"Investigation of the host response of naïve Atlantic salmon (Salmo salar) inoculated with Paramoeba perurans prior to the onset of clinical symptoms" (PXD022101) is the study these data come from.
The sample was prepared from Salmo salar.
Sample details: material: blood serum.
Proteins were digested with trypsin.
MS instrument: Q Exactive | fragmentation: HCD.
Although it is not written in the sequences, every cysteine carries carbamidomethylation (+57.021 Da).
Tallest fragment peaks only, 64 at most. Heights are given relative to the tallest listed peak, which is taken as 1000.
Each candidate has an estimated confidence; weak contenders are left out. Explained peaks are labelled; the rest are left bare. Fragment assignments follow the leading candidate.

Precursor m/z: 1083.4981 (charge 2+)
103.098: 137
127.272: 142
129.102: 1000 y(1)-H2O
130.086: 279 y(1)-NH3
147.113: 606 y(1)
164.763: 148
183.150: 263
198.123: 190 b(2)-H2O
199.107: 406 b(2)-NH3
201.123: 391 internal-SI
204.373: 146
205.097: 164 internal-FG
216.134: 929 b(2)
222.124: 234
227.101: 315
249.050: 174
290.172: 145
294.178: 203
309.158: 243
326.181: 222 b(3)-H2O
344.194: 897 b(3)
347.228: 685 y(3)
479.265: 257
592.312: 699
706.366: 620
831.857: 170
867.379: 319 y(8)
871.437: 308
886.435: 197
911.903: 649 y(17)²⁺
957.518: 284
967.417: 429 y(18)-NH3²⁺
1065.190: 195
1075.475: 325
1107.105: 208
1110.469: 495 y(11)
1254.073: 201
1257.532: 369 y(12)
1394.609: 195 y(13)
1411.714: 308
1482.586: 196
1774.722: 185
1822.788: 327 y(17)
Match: SKQPIMSHFGGEGCSTDSIK
Probability correct: 0.90
Explained intensity: 58% | Cleavages seen: 8 of 19 | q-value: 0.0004 | From protein: LOW QUALITY PROTEIN: complement factor I (cfi, A0ABM3EF61) | Residues: 173-192 | Measured neutral mass: 2164.982 Da